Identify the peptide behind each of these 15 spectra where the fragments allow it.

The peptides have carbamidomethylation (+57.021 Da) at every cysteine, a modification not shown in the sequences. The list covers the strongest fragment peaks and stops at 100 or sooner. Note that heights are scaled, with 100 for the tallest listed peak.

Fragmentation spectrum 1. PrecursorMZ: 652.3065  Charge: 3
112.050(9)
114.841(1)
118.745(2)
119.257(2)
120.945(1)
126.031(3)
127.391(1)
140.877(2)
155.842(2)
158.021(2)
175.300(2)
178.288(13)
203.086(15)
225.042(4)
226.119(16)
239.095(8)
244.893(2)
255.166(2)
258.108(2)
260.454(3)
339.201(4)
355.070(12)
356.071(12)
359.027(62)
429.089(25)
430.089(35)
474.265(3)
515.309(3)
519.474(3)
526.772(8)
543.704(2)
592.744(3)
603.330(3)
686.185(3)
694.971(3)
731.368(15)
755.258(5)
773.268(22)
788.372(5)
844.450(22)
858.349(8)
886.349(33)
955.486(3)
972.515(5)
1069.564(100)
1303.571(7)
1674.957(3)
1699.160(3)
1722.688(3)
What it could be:
1. RNS(ph)TSM(ox)IPQIEQEGLR, 50%
2. RNST(ph)SM(ox)IPQIEQEGLR, 25%
3. RNSTS(ph)M(ox)IPQIEQEGLR, 15%
Positional isomers that this scan does not fully resolve.
Peak assignments (best match): int(PQ) at 226.12, int(EQ) at 258.11, int(IPQ) at 339.20, y4 at 474.27, y9-17^2+ at 526.77, y6 at 731.37, b6-18 at 755.26, b6 at 773.27, b7-98 at 788.37, y7 at 844.45, a7 at 858.35, b7 at 886.35, y8-17 at 955.49, y8 at 972.52, y9 at 1069.56

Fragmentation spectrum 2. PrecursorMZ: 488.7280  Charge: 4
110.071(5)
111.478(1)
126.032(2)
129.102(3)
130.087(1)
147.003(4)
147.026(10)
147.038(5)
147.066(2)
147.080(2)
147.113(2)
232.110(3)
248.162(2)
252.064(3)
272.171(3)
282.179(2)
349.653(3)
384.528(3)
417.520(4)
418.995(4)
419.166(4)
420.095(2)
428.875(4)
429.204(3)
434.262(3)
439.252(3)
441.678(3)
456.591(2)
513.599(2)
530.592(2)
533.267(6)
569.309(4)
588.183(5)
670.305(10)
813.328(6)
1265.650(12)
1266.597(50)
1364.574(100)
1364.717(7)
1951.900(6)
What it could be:
1. HDS(ph)PAVSLHEEHVSVTK, 99%
Elemental formula: C80H127N24O31P
Cleavages seen: 7 of 16
Peak assignments: imm(H) at 110.07, y1-18 at 129.10, y1-17 at 130.09, y1 at 147.11, y2 at 248.16, b4-98 at 419.17, b3 at 420.10, y4 at 434.26, y9^2+ at 533.27, b5 at 588.18, y11 at 1265.65, y12 at 1364.72, prec at 1951.90

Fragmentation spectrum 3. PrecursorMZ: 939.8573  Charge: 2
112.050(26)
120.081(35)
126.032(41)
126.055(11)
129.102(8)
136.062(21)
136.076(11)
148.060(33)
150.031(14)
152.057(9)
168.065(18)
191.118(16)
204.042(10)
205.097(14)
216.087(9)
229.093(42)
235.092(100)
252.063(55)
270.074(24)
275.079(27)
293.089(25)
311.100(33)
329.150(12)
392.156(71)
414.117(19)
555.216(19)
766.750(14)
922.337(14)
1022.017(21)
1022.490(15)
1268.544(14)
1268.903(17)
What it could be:
1. NNYYCELNQSDDGASE, 90%
Elemental formula: C75H107N21O34S
Cleavages seen: 6 of 15
Peak assignments: imm(Y) at 136.08, y1 at 148.06, b2 at 229.09, y2 at 235.09, b3 at 392.16, b4 at 555.22, y9 at 922.34

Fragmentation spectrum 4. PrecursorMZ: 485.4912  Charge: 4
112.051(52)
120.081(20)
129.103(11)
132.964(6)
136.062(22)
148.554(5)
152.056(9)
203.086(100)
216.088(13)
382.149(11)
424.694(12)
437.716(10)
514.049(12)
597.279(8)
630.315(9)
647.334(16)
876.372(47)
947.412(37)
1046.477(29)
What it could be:
1. TRHS(ph)SNLAVFVQEDKK, 45%
2. TRHSS(ph)NLAVFVQEDKK, 35%
3. T(ph)RHSSNLAVFVQEDKK, 5%
Positional isomers that this scan does not fully resolve.
Peak assignments (best match): imm(F) at 120.08, y1-18 at 129.10, b6^2+ at 382.15, b10^2+ at 597.28, y5-17 at 630.32, y5 at 647.33, b7 at 876.37, b8 at 947.41, b9 at 1046.48

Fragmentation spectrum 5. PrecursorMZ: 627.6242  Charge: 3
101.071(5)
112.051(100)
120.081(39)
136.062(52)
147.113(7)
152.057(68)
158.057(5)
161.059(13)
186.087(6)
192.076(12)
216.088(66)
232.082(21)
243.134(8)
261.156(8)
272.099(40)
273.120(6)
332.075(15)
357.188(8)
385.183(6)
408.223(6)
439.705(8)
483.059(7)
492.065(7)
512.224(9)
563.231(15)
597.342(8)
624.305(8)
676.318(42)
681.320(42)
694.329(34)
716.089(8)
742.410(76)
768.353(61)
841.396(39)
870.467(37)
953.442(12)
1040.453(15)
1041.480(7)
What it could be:
1. RGS(ph)LSLFSGQSGSEFNK, 90%
2. RGSLS(ph)LFSGQSGSEFNK, 10%
Positional isomers that this scan does not fully resolve.
Elemental formula: C77H122N23O30P
Cleavages seen: 7 of 16
Peak assignments (best match): imm(Q) at 101.07, imm(F) at 120.08, y1 at 147.11, y2 at 261.16, int(SGQ) at 273.12, y3 at 408.22, y8-18^2+ at 439.71, y10-17^2+ at 512.22, b5-18 at 563.23, b6-18 at 676.32, y6 at 681.32, b6 at 694.33, y7 at 768.35, b7 at 841.40

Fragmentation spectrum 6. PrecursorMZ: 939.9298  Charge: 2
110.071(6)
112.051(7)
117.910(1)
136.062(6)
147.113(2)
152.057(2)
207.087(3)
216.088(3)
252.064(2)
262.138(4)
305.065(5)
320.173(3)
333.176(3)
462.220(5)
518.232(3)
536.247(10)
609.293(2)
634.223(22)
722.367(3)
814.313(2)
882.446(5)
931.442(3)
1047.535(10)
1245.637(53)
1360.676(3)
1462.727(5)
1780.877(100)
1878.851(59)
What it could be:
1. HS(ph)ITDPTPIDLFEADK, 99%
Elemental formula: C80H124N19O31P
Cleavages seen: 10 of 15
Peak assignments: imm(H) at 110.07, y1 at 147.11, b2-98 at 207.09, y2 at 262.14, b2 at 305.07, b3-98 at 320.17, y3 at 333.18, y4 at 462.22, b5-98 at 536.25, y5 at 609.29, b5 at 634.22, y6 at 722.37, b7-18 at 814.31, y9 at 1047.54, y11 at 1245.64, y12 at 1360.68, prec at 1878.85

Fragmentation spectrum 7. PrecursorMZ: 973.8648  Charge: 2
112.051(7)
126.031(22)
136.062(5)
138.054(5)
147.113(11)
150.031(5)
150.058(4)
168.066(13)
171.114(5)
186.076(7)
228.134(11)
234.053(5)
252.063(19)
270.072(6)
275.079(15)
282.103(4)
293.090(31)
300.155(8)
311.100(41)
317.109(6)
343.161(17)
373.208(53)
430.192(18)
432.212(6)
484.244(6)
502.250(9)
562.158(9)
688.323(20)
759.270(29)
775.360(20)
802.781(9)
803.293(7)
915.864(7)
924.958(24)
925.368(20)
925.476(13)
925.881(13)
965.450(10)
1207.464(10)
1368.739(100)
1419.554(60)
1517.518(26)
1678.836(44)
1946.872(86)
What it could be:
1. LNDSPDSS(ph)M(ox)ESGEEPEK, 50%
2. LNDSPDS(ph)SM(ox)ESGEEPEK, 45%
Positional isomers that this scan does not fully resolve.
Peak assignments (best match): y1 at 147.11, b2 at 228.13, int(NDS) at 317.11, b3 at 343.16, y3 at 373.21, b4 at 430.19, y4-18 at 484.24, y4 at 502.25, y13^2+ at 759.27, y14^2+ at 802.78, y14^2+ isotope at 803.29, y13-98 at 1419.55

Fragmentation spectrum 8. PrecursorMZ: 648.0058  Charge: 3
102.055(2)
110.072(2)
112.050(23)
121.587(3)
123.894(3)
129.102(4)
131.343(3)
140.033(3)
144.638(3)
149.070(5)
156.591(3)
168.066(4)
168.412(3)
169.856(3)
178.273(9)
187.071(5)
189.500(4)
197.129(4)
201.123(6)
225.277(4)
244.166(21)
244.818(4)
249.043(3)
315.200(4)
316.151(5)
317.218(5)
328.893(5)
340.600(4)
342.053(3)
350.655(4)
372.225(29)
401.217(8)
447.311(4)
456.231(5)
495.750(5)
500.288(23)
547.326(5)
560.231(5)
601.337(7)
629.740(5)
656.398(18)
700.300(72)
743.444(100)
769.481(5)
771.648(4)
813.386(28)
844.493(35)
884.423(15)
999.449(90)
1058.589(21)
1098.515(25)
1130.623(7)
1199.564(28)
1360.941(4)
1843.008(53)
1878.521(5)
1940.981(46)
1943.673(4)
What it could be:
1. RANNEDIADVTPVGFVPK, 99%
Elemental formula: C85H136N24O28
Cleavages seen: 9 of 17
Peak assignments: imm(E) at 102.06, y1-18 at 129.10, int(AD) at 187.07, int(PV) at 197.13, int(VT) at 201.12, y2 at 244.17, int(DVT) at 316.15, b6^2+ at 350.66, y7^2+ at 372.23, int(PVGF) at 401.22, b4 at 456.23, int(PVGFV) at 500.29, y5 at 547.33, b6 at 700.30, y7 at 743.44, b7 at 813.39, y8 at 844.49, b8 at 884.42, b9 at 999.45, y10 at 1058.59, b10 at 1098.52, b11 at 1199.56

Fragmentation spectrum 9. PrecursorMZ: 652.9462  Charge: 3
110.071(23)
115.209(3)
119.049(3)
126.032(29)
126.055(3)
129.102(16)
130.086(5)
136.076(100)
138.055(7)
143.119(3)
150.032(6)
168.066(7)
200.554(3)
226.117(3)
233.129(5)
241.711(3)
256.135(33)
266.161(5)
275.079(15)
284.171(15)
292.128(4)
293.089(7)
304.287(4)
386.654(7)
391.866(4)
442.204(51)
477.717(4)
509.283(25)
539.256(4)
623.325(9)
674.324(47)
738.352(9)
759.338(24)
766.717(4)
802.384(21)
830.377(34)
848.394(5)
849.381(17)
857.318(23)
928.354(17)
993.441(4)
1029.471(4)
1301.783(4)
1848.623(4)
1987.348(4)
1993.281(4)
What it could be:
1. RSES(ph)PYGAYQDNPQHK, 90%
2. RS(ph)ESPYGAYQDNPQHK, 10%
Positional isomers that this scan does not fully resolve.
Elemental formula: C80H118N25O31P
Cleavages seen: 6 of 15
Peak assignments (best match): imm(H) at 110.07, y1-18 at 129.10, y1-17 at 130.09, imm(Y) at 136.08, int(PQ) at 226.12, y2-18 at 266.16, y2 at 284.17, int(YQ) at 292.13, b4-98 at 442.20, y4 at 509.28, b5-98 at 539.26, y5 at 623.33, y6 at 738.35, b7-98 at 759.34, b8-98 at 830.38, y7-18 at 848.39, y7-17 at 849.38, b7 at 857.32, b8 at 928.35, b9-98 at 993.44, y8 at 1029.47

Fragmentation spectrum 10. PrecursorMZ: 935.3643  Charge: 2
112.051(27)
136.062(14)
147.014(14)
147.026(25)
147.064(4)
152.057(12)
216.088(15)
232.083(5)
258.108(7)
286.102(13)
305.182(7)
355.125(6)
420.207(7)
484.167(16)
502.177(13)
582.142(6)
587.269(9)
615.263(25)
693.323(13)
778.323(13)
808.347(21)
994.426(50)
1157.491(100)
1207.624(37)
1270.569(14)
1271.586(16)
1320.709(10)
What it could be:
1. DS(ph)TSEIYWDSWDTGK, 55%
2. DST(ph)SEIYWDSWDTGK, 25%
3. DSTS(ph)EIYWDSWDTGK, 15%
Positional isomers that this scan does not fully resolve.
Peak assignments (best match): b3-98 at 286.10, y3 at 305.18, y4 at 420.21, b5-98 at 502.18, b5-18 at 582.14, b6-98 at 615.26, y6 at 693.32, b7-98 at 778.32, y7 at 808.35, y8 at 994.43, y9 at 1157.49, y10 at 1270.57, y10 isotope at 1271.59

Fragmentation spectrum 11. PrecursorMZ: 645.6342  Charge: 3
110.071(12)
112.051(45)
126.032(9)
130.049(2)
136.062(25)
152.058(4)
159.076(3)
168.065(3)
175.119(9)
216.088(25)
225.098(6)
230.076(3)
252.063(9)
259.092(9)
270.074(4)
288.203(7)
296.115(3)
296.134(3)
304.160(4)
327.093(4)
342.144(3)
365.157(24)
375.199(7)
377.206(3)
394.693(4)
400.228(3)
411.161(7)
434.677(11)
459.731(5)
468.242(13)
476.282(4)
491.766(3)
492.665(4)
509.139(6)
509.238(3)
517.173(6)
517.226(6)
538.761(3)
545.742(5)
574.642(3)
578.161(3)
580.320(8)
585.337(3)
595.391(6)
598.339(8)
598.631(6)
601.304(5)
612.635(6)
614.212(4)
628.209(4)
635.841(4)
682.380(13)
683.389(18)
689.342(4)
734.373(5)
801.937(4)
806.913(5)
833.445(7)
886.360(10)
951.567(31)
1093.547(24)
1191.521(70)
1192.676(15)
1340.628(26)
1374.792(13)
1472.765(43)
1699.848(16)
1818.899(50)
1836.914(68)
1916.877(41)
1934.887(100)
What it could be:
1. HSAS(ph)PRTS(ph)PTASPPLLR, 90%
2. HSAS(ph)PRT(ph)SPTASPPLLR, 10%
Positional isomers that this scan does not fully resolve.
Elemental formula: C76H129N25O30P2
Cleavages seen: 7 of 16
Peak assignments (best match): imm(H) at 110.07, y1 at 175.12, b2 at 225.10, y2 at 288.20, b3 at 296.13, b4-98 at 365.16, y9^2+ at 476.28, b8^2+ at 492.67, y5 at 595.39, y11-18^2+ at 601.30, y15-98^2+ at 806.91, b8-98 at 886.36, y9 at 951.57, y13-98 at 1374.79, y13 at 1472.77, y16-98 at 1699.85, prec at 1934.89

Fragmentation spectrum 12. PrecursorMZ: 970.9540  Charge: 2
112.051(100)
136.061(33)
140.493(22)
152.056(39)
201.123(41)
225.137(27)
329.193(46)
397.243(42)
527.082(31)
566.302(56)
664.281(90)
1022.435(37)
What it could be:
1. SLLTFDELTEQPAS(ph)PGR, 90%
Elemental formula: C81H130N21O32P
Cleavages seen: 4 of 16
Peak assignments: b2 at 201.12, y3 at 329.19, b4-18 at 397.24, y6-98 at 566.30, y6 at 664.28, y9 at 1022.44

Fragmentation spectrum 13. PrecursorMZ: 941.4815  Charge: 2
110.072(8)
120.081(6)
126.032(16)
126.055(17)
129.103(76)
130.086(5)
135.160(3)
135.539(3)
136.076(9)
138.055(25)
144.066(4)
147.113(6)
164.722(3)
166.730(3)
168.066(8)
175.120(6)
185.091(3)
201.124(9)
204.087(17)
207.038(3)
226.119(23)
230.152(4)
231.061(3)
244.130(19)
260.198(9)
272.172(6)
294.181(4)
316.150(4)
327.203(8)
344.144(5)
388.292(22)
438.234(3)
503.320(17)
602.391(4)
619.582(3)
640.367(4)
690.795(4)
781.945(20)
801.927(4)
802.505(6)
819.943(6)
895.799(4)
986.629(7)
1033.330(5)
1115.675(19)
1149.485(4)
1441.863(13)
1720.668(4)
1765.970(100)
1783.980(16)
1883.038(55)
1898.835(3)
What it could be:
1. (ac)-SGSS(ph)PTKEALSIVDKLK, 60%
2. (ac)-S(ph)GSSPTKEALSIVDKLK, 30%
3. (ac)-SGS(ph)SPTKEALSIVDKLK, 5%
Positional isomers that this scan does not fully resolve.
Peak assignments (best match): y1-18 at 129.10, y1-17 at 130.09, y1 at 147.11, y2 at 260.20, y3 at 388.29, y4 at 503.32, y5 at 602.39, y7 at 802.51, y9 at 986.63, y10 at 1115.68, b11-18 at 1149.49, y13 at 1441.86

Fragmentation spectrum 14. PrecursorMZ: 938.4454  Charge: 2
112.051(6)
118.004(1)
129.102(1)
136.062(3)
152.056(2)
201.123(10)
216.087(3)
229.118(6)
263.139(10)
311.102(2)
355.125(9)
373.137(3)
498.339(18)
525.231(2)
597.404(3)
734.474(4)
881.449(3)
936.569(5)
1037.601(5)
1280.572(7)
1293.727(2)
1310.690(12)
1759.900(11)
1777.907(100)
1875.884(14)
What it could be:
1. (ac)-S(ph)NEIGSETTTHVPLLR, 95%
Elemental formula: C76H127N22O31P
Cleavages seen: 6 of 15
Peak assignments: b3-98 at 355.13, y4 at 498.34, b5-98 at 525.23, y5 at 597.40, y6 at 734.47, y8 at 936.57, y9 at 1037.60, b12-98 at 1280.57, y12 at 1310.69, prec at 1875.88

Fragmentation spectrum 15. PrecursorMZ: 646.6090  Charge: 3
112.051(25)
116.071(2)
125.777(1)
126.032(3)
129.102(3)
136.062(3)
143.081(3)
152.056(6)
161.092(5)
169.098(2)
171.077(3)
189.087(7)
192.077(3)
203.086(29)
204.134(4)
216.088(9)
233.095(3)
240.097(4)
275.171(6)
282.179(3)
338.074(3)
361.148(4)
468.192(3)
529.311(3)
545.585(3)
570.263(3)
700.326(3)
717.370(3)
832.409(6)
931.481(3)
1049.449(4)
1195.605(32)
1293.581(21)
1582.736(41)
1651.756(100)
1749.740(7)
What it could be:
1. STS(ph)PSSQHDVDEAEIAGK, 75%
2. something else, 25%
Peak assignments: y1-18 at 129.10, a2 at 161.09, b2-18 at 171.08, b2 at 189.09, y2 at 204.13, y3 at 275.17, b3-18 at 338.07, y7 at 717.37, y8 at 832.41, y9 at 931.48, y15 at 1582.74, y16-98 at 1651.76, y16 at 1749.74

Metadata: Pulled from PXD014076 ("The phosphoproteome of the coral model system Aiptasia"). The sample was sourced from Exaiptasia diaphana. Phosphoproteomics of the sea anemone Aiptasia comparing aposymbiotic (symbiont-free) and symbiotic anemones. Urea lysis, FASP trypsin/Lys-C digestion, high pH reversed-phase fractionation, TiO2 phosphopeptide enrichment, nanoLC on C18 with Q Exactive HF (DDA) or Orbitrap Fusion Lumos (DIA). Digested with trypsin. Multiply charged fragments may be listed at their singly charged m/z, since the data were charge-deconvoluted.